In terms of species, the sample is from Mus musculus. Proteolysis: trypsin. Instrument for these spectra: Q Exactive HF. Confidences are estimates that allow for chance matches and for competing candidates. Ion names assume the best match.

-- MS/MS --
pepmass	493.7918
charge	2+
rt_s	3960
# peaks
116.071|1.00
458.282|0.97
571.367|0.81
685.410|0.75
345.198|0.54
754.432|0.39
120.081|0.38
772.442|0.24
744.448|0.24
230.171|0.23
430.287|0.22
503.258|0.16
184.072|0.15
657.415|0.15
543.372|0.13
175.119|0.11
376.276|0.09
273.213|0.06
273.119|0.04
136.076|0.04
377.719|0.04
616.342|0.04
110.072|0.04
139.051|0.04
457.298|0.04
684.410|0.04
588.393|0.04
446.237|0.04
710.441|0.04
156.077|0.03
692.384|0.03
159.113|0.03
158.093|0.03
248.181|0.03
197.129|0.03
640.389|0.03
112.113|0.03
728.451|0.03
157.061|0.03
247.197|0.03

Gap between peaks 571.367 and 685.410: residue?
Spacing 114.043 -> asparagine (N), residue mass 114.043.

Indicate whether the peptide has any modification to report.
Yes. Modification list: a TMT 6/10/11-plex tag on the N-terminus.

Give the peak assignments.
y(1) +P: 116.071
b(1) +[+229.1629]-D: 345.198
b(2) +L: 458.282
b(3) +L: 571.367
b(4) +N: 685.410
b(5) +S: 772.442
y(2)-H2O: 197.129
b(5)-H2O: 754.432
a(2): 430.287
a(3): 543.372
a(4): 657.415
a(5): 744.448
intact tag: 230.171

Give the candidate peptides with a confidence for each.
[+229.1629]-DLLNSVP
Confidence: 0.99

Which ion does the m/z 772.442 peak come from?
The signal at m/z 772.442 corresponds to b(5), namely the first 5 residues (DLLNS), charge 1+.

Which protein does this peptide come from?
E3 ubiquitin-protein ligase UBR4 (Ubr4, A2AN08), residues 5174 to 5180.

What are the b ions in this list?
b1, b2, b3, b4 and b5.